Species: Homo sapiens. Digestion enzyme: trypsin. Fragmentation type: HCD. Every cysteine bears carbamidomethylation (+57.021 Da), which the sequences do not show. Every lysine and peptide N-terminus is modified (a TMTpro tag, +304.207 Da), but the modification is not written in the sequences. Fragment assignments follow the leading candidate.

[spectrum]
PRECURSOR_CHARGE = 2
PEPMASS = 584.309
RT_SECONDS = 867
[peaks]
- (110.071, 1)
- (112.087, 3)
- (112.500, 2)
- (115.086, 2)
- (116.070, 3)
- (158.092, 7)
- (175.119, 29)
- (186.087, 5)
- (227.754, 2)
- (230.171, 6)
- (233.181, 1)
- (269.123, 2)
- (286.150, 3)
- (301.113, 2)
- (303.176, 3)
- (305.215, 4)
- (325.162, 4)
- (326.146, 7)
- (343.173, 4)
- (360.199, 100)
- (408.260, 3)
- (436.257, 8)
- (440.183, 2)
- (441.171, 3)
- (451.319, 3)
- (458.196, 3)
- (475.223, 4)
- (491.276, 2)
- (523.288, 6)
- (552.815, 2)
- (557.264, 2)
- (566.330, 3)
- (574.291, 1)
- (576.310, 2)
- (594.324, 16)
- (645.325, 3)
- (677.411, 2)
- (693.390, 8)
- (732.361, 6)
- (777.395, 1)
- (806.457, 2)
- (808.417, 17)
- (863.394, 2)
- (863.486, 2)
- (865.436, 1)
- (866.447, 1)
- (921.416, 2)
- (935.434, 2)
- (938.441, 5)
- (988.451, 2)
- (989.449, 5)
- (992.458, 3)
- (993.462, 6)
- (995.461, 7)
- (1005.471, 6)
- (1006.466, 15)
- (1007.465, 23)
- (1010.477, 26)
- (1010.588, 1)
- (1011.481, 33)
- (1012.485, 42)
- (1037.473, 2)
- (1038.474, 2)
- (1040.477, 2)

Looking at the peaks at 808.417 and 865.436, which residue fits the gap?
The interval measures 57.019 and matches glycine (G), residue mass 57.021.

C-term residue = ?
Residue: arginine (R).

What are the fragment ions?
m/z 112.09: imm(R-NH3)
m/z 158.09: y1-NH3
m/z 175.12: y1
m/z 186.09: GQ internal
m/z 286.15: y2-NH3
m/z 301.11: DGQ internal
m/z 303.18: y2
m/z 305.22: whole tag
m/z 343.17: y3-NH3
m/z 360.20: y3
m/z 408.26: a1
m/z 436.26: b1
m/z 458.20: y4-NH3
m/z 475.22: y4
m/z 523.29: b2
m/z 557.26: y5-NH3
m/z 566.33: a3
m/z 574.29: y5
m/z 576.31: b3-H2O
m/z 594.32: b3
m/z 645.33: y6
m/z 693.39: b4
m/z 732.36: y7
m/z 808.42: b5
m/z 865.44: b6
m/z 866.45: b6 M+1

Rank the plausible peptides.
MSAVDGQR
Confidence: confident, 99%

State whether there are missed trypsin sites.
Missed cleavages: none.

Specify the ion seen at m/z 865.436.
Ion b6 is the peak at m/z 865.436: the first 6 residues (MSAVDG), charge 1+.

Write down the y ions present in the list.
y1, y2, y3, y4, y5, y6 and y7.